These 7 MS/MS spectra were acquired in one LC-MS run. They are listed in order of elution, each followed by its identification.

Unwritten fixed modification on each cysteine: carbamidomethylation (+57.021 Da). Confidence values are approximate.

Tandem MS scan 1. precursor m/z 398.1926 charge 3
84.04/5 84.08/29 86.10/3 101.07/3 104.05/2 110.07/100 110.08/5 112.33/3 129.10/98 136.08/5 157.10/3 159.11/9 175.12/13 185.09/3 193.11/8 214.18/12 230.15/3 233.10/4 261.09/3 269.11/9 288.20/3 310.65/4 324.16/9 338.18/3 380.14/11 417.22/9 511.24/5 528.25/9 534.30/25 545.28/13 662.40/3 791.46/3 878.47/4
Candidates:
#1 HMELHQQNR: high, 99%
From protein: C2H2-type domain-containing protein (DPMN_117238, A0A9D4KQ92)
Peak assignments:
ion	m/z
imm. E-H2O	84.04
imm. L/I	86.10
imm. Q	101.07
imm. M	104.05
imm. H	110.07
y1	175.12
ME-CO internal	233.10
ME internal	261.09
b2	269.11
b3-H2O	380.14
y3	417.22
b4	511.24
y8++	528.25
y4	545.28

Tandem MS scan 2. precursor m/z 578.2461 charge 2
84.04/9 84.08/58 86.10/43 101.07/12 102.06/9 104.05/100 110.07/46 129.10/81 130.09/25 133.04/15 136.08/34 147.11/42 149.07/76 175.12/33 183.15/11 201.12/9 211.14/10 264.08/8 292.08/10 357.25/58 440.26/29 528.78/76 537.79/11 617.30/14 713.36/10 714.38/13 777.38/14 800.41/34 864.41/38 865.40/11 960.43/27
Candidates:
#1 MCSGDM(ox)TPLK: fairly high, 90%
From protein: Tr-type G domain-containing protein (DPMN_107685, A0A9D4K7C8)
Peak assignments:
ion	m/z
imm. K-NH3	84.08
imm. L/I	86.10
imm. M	104.05
y1-H2O	129.10
y1-NH3	130.09
imm. C(cam)	133.04
y1	147.11
a2	264.08
b2	292.08
y3	357.25
y7	777.38
y8-CH4SO	800.41
y8	864.41

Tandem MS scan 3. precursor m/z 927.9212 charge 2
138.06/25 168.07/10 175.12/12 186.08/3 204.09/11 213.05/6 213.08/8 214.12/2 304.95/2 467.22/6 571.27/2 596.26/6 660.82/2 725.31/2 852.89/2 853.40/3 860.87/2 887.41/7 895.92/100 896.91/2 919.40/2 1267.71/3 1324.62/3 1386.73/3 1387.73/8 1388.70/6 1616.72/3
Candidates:
#1 VNQENERLM(ox)EEYER: fairly high, 90%
From protein: F-actin cross-linking protein (DPMN_090261, A0A9D4KXE1)
Peak assignments:
ion	m/z
y1	175.12
b2	214.12
y3	467.22
y8++	571.27
y4	596.26
y5	725.31
prec-CH4SO++	895.92
prec-NH3++	919.40
b11-CH4SO	1324.62
b13-CH4SO	1616.72

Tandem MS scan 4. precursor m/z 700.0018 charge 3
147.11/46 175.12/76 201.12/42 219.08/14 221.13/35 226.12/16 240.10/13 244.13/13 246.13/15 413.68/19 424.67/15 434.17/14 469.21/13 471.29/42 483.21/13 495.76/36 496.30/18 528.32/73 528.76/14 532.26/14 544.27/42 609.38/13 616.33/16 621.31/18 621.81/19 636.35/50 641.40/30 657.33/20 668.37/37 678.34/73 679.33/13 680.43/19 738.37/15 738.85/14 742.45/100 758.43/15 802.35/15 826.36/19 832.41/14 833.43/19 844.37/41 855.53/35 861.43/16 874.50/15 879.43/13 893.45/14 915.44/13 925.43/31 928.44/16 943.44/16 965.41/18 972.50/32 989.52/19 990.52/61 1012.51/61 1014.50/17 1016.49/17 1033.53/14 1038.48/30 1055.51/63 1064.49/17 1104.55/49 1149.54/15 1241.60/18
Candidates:
#1 SGVTDYYAHDDGHALHLAR: fairly high, 90%
From protein: methylcrotonoyl-CoA carboxylase (DPMN_115868, A0A9D4QTR7)
Peak assignments:
ion	m/z
y1	175.12
b3-H2O	226.12
b3	244.13
y4	496.30
y10-NH3++	544.27
y5	609.38
y11++	621.31
y11++ isotope	621.81
y6	680.43
y13++	738.37
y8	874.50
y9-NH3	972.50
y9	989.52
y10	1104.55
y11	1241.60

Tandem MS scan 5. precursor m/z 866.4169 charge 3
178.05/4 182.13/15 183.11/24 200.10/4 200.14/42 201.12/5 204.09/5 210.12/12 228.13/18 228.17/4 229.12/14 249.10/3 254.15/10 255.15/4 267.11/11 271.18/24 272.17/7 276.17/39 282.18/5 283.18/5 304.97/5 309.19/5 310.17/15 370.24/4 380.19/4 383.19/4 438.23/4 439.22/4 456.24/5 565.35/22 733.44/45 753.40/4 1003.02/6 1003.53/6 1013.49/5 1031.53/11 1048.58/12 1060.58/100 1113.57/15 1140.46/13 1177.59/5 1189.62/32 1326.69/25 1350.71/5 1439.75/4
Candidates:
#1 QVVEVDEDEDIHEPTEPAPPVPR: fairly high, 90%
From protein: DBB domain-containing protein (DPMN_035149, A0A9D4RKN4)
Peak assignments:
ion	m/z
a2	200.14
VE-CO internal	201.12
b2-H2O	210.12
b2	228.13
VE internal	229.12
HE-H2O internal	249.10
HE internal	267.11
y2	272.17
y5++	283.18
b3-H2O	309.19
b3-NH3	310.17
IHE internal	380.19
b4-H2O	438.23
b4-NH3	439.22
b4	456.24
y5	565.35
y7	733.44
y10	1060.58
b10-H2O	1140.46
y11	1189.62
y12	1326.69
y13	1439.75

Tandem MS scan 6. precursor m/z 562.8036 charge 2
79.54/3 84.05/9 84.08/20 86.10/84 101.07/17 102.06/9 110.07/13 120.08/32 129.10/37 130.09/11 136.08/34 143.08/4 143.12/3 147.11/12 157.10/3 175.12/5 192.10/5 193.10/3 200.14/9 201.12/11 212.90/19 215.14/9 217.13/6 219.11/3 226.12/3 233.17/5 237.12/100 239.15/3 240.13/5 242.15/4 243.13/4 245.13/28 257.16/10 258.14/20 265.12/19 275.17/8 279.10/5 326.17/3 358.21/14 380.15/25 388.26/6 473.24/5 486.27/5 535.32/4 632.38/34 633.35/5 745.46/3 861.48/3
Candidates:
#1 TYDIPFIQK: high, 99%
Peak assignments:
ion	m/z
imm. Q-NH3	84.05
imm. K-NH3	84.08
imm. L/I	86.10
imm. Q	101.07
imm. F	120.08
y1-H2O	129.10
y1-NH3	130.09
imm. Y	136.08
y1	147.11
PF-CO internal	217.13
a2	237.12
IQ internal	242.15
PF internal	245.13
y2-H2O	257.16
y2-NH3	258.14
b2	265.12
y2	275.17
YD internal	279.10
DIP internal	326.17
IPF internal	358.21
b3	380.15
y3	388.26
PFIQ internal	486.27
y4	535.32
y5	632.38
y6	745.46

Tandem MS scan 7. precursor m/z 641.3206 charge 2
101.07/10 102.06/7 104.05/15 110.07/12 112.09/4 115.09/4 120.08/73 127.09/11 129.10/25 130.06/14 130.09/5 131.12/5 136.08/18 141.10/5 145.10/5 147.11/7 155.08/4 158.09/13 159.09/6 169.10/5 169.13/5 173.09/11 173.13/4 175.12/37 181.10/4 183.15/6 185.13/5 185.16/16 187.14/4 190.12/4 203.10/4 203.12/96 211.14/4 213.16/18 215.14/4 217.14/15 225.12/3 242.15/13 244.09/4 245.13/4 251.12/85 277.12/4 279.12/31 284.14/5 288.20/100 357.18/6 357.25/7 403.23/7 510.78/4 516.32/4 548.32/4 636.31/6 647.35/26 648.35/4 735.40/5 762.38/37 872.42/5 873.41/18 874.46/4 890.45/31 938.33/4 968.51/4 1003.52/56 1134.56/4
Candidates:
#1 FMLQDMIDLR: high, 99%
From protein: Uncharacterized protein (DPMN_123942, A0A9D4JS11)
Peak assignments:
ion	m/z
imm. Q	101.07
imm. M	104.05
imm. R-NH3	112.09
imm. F	120.08
y1-NH3	158.09
y1	175.12
ML-CO internal	217.14
LQ internal	242.15
QD internal	244.09
ML internal	245.13
a2	251.12
b2	279.12
y2	288.20
LQD internal	357.18
y3	403.23
y4	516.32
y5	647.35
y6	762.38
y7-H2O	872.42
y7-NH3	873.41
y7	890.45
y8	1003.52
y9	1134.56

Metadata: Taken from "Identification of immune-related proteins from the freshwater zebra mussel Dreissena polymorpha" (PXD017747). The biological source of the sample is Dreissena polymorpha. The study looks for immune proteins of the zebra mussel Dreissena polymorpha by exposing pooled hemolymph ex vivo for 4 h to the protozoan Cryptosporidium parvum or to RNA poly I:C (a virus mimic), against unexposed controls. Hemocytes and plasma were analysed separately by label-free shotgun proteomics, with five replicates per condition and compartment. Digested with trypsin. Run on Q Exactive HF.